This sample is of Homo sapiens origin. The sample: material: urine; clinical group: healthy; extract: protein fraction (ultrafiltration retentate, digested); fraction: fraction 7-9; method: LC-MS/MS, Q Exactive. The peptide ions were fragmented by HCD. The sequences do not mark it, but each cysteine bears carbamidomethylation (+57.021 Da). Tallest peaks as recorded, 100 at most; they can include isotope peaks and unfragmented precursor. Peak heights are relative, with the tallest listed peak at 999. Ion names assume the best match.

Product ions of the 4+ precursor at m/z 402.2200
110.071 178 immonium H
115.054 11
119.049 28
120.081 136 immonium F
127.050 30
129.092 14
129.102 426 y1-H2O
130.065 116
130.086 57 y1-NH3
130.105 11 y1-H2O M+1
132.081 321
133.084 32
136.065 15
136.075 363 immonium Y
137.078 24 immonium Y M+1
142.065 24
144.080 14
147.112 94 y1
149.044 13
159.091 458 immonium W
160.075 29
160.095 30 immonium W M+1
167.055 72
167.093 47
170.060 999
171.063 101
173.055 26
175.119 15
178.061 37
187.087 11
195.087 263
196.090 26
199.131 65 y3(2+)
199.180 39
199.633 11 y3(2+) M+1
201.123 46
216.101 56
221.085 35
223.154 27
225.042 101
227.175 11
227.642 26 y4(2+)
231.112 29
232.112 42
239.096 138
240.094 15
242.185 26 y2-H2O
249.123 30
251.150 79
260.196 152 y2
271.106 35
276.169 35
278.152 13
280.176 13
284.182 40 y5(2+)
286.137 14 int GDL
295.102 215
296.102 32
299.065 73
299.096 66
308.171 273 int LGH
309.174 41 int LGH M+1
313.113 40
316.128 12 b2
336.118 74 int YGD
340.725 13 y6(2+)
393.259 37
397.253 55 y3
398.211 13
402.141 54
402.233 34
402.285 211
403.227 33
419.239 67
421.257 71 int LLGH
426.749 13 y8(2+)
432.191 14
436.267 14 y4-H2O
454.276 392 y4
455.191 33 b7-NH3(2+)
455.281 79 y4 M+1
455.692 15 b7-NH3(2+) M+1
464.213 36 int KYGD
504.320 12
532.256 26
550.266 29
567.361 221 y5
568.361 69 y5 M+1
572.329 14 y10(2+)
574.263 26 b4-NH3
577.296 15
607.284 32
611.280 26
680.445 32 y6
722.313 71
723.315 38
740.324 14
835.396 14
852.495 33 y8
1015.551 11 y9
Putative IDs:
1. WEFKYGDLLGHLK - 0.90
Elemental formula: C78H112N18O19
Matched intensity: 47%
Bonds covered: 10 of 12
Protein match: Bis(monoacylglycero)phosphate synthase CLN5 (CLN5, O75503)
Protein positions: 102-114
Protein's organism: Homo sapiens
Precursor neutral mass: 1604.851 Da
Order taken from the database: W1-E2, G6-D7